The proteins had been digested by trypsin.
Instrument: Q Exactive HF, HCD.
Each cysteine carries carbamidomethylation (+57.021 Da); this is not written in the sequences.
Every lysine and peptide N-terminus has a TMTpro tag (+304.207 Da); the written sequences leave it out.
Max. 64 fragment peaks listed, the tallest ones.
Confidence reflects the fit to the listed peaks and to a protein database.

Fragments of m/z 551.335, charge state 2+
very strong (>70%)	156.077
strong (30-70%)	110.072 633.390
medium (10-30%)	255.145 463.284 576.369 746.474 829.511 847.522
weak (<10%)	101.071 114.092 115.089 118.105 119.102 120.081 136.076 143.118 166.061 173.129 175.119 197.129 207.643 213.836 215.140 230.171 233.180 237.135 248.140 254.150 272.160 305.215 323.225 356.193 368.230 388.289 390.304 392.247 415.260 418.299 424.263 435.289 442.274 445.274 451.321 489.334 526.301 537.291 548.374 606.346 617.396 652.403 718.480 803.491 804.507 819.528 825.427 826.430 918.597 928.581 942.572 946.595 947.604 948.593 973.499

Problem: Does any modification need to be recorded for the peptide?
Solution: No.

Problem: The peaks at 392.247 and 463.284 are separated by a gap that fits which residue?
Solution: The gap equals 71.037 and corresponds to alanine (A), which has a residue mass of 71.037.

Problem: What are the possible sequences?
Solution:
1) SALGITVH	99%

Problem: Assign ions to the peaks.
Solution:
156.08: y1
255.15: y2
356.19: y3
526.30: y5
392.25: b1
463.28: b2
576.37: b3
633.39: b4
746.47: b5
847.52: b6
946.60: b7
237.14: y2-H2O
445.27: b2-H2O
829.51: b6-H2O
928.58: b7-H2O
435.29: a2
548.37: a3
718.48: a5
819.53: a6
918.60: a7
197.13: int. IT-H2O
215.14: int. IT
254.15: int. GIT-H2O
272.16: int. GIT
110.07: imm H
305.22: whole tag
947.60: b7 iso1

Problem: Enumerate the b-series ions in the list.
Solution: b1, b2, b3, b4, b5, b6 and b7.

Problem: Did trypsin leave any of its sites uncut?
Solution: No site was missed.